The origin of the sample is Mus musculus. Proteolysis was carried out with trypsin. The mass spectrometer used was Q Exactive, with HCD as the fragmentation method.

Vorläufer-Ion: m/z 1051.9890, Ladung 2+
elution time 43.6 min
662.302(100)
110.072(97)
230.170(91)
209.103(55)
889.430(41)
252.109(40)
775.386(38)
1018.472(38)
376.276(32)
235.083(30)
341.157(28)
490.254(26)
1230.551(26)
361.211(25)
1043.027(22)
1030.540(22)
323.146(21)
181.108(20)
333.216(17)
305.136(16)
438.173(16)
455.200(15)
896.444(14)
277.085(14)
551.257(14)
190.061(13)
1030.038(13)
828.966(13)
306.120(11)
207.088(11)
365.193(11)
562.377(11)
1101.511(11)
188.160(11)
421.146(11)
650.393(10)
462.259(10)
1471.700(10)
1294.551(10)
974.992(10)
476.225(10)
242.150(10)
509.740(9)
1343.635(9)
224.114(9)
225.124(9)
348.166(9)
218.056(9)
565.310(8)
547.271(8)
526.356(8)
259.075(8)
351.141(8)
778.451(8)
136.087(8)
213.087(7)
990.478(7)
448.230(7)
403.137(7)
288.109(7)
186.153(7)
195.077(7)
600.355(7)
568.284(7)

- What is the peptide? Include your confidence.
  - [TMT6plex]-MEGDLNEM[Oxidation]EIQLNHAN, 99%

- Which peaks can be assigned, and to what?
  110.072 [H immonium] | 181.108 [internal-HA-CO] | 209.103 [internal-HA] | 224.114 [internal-NH-CO] | 230.170 [tag ion] | 242.150 [internal-IQ] | 252.109 [internal-NH] | 259.075 [internal-EM[Oxidation]-H2O] | 277.085 [internal-EM[Oxidation]] | 323.146 [y3-H2O] | 333.216 [a1] | 341.157 [y3] | 361.211 [b1] | 365.193 [internal-LNH] | 438.173 [y4-NH3] | 455.200 [y4] | 462.259 [a2] | 490.254 [b2] | 547.271 [b3] | 551.257 [y5-NH3] | 568.284 [y5] | 662.302 [b4] | 775.386 [b5] | 889.430 [b6] | 990.478 [a7] | 1018.472 [b7] | 1101.511 [b8-CH4SO] | 1230.551 [b9-CH4SO] | 1294.551 [b9] | 1343.635 [b10-CH4SO] | 1471.700 [b11-CH4SO]

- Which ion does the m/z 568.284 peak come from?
  The ion observed at m/z 568.284 is y5. It represents the last 5 residues (LNHAN), charge 1+.

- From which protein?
  Myosin-4 (Myh4, Q5SX39), residues 1622 to 1637 (not unique: other genes encoding it, 1).

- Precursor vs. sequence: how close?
  Theoretical m/z = 1051.9878, thus error = +1.1 ppm.